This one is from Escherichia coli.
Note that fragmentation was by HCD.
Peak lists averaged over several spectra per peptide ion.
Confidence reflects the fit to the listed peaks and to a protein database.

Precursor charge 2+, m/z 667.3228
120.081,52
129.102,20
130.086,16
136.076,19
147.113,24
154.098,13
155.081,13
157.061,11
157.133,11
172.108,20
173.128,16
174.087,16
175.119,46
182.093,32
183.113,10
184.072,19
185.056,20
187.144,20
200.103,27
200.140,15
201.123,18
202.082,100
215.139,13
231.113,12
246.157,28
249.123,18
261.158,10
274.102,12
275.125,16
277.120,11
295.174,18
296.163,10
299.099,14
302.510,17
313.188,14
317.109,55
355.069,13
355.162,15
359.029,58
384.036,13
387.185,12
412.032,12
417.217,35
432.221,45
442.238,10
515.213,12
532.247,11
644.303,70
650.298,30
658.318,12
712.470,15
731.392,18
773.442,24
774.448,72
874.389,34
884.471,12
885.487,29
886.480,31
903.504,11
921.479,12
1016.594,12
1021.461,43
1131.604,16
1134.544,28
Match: QAIFTEPDGEAR
Match probability: 0.99
Molecular formula: C57H88N16O21; Calculated mass: 1332.6310 Da; Matched intensity: 32%; Protein: Transcription antitermination protein RfaH (rfaH, P0AFW0); Protein's organism: Escherichia coli
Identified fragments:
120.081 → imm F
172.108 → a2
175.119 → y1
182.093 → b2-H2O
200.103 → b2
246.157 → y2
295.174 → b3-H2O
296.163 → b3-NH3
313.188 → b3
432.221 → y4
644.303 → y6
658.318 → parent-H2O(2+)
874.389 → y8
1021.461 → y9
1134.544 → y10